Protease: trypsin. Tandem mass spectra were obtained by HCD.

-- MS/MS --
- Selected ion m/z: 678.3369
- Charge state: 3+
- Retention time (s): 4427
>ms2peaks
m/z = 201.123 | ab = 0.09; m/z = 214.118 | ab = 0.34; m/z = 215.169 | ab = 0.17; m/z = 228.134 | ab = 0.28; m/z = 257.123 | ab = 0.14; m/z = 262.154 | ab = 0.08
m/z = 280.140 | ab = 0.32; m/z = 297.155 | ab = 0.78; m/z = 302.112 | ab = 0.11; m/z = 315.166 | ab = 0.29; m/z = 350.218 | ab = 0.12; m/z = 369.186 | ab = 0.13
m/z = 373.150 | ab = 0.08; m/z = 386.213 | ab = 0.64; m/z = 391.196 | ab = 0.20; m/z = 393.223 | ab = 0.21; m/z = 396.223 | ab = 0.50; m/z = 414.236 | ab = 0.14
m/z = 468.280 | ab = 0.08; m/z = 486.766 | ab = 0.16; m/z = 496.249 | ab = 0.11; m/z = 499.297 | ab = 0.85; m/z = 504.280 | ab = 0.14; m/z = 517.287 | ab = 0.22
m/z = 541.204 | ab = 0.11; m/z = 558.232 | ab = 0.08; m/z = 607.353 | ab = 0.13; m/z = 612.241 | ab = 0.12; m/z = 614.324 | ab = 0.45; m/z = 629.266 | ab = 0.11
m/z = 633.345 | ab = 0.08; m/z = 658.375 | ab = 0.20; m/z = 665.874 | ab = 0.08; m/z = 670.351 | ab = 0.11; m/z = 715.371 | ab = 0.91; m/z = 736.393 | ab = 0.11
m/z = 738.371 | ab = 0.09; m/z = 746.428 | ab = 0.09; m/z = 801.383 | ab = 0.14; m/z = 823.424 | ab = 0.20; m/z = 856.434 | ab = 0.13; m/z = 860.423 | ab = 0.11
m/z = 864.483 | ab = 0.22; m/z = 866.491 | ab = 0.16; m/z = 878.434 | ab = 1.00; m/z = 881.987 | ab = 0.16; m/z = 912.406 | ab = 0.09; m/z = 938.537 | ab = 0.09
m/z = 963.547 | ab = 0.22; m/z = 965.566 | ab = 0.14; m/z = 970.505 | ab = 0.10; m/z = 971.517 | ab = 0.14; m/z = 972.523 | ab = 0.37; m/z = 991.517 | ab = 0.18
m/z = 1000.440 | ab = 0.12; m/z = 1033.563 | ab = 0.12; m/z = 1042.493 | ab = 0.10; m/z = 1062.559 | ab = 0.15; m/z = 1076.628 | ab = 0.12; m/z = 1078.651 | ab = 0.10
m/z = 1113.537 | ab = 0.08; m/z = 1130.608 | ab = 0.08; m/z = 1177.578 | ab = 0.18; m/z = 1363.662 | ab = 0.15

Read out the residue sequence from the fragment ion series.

The precursor appears at m/z 678.3369 with charge 3+; its neutral mass is 2031.989 Da.

y ladder (C-terminus first), start = water + proton (19.018):
y(n) 386.213: +367.195 = a gap that this step does not resolve
y(n) 499.297: +113.084 = L/I
y(n) 614.324: +115.027 = D
y(n) 715.371: +101.047 = T
y(n) 878.434: +163.063 = Y
y(n) 991.517: +113.083 = L/I
y(n) 1062.559: +71.042 = A
y(n) 1177.578: +115.019 = D
y(n) 1363.662: +186.084 = W
Gap from the last y ion to MH+: 669.33 = a gap that this step does not resolve

b fragments, read from the N-terminus, starting with one proton (1.007):
b2 214.118: +213.111 = perhaps G + R, or N + V (order unknown)
b3 315.166: +101.048 = T
b4 414.236: +99.070 = V
b6 670.351: +256.115 = tentatively Q + Q
b7 856.434: +186.083 = W
b9 1042.493: +186.059 = perhaps A + D, or E + G (order unknown)

Partial sequence: {213.111}TV{256.115}WDALYTDL{367.195}. I and L are not distinguished.

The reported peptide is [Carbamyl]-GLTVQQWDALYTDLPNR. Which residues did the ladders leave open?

[Carbamyl]-GL weighs 213.111, for the gap of 213.111.
QQ weighs 256.117, for the gap of 256.115.
PNR weighs 367.197, for the gap of 367.195.
Calculated mass 2032.001 Da; observed 2031.989 Da.

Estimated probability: 0.99
Ion assignments: 201.123 -> int TV, 214.118 -> b2+, 228.134 -> int VQ, 257.123 -> int QQ, 297.155 -> b3-H2O+, 302.112 -> int WD, 315.166 -> b3+, 369.186 -> y3-NH3+, 373.150 -> int WDA, 386.213 -> y3+, 396.223 -> b4-H2O+, 414.236 -> b4+, 499.297 -> y4+, 558.232 -> int QQWD, 614.324 -> y5+, 670.351 -> b6+, 715.371 -> y6+, 801.383 -> y13-H2O++, 856.434 -> b7+, 860.423 -> y7-H2O+, 878.434 -> y7+, 991.517 -> y8+, 1042.493 -> b9+, 1062.559 -> y9+, 1177.578 -> y10+, 1363.662 -> y11+